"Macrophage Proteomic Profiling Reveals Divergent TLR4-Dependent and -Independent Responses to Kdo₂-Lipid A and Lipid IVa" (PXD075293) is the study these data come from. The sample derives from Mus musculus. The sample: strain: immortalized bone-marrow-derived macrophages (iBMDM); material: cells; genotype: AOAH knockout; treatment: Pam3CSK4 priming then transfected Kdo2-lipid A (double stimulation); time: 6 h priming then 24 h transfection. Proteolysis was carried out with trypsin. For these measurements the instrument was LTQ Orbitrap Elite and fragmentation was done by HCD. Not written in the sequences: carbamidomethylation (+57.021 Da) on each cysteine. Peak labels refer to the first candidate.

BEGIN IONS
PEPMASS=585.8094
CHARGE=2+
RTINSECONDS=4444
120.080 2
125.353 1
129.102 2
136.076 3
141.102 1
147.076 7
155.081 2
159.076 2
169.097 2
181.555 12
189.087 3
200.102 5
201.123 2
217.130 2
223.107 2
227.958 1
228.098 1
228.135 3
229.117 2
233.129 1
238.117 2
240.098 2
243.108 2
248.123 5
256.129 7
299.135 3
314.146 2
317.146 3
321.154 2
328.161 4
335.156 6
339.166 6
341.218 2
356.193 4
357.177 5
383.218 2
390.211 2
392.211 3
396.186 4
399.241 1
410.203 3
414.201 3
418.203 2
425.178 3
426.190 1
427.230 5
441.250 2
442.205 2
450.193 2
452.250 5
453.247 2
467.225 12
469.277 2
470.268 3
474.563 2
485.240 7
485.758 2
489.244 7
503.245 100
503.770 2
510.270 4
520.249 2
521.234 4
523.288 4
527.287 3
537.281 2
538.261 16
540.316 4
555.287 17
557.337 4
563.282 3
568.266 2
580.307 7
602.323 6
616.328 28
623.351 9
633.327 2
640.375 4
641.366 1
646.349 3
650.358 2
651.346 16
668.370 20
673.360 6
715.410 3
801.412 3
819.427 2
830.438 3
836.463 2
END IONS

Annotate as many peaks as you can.
147.076: y(2)
248.123: y(3)
335.156: y(4)
503.245: y(6)
616.328: y(7)
200.102: b(3)
328.161: b(4)
442.205: b(5)
555.287: b(6)
668.370: b(7)
836.463: b(9)
317.146: y(4)-H2O
425.178: b(5)-NH3
537.281: b(6)-H2O
538.261: b(6)-NH3
650.358: b(7)-H2O
651.346: b(7)-NH3
819.427: b(9)-NH3
640.375: a(7)
141.102: int PA-CO
159.076: int AS
169.097: int PA
189.087: int ST
228.135: int NI
238.117: int PAS-H2O
243.108: int QN
256.129: int PAS
314.146: int AQN
341.218: int NII
356.193: int QNI
357.177: int PAST
414.201: int PASTG
427.230: int AQNI
469.277: int QNII

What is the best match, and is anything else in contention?
GAAQNIIPASTGA
Confidence: firm

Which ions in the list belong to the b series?
b3, b4, b5, b6, b7 and b9.

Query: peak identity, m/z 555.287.
Peak at m/z 555.287, assigned b(6): the first 6 residues (GAAQNI), charge 1+.

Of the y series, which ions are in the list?
y2, y3, y4, y6 and y7.

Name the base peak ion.
For m/z 503.245, the assignment is y(6): the last 6 residues (PASTGA), charge 1+.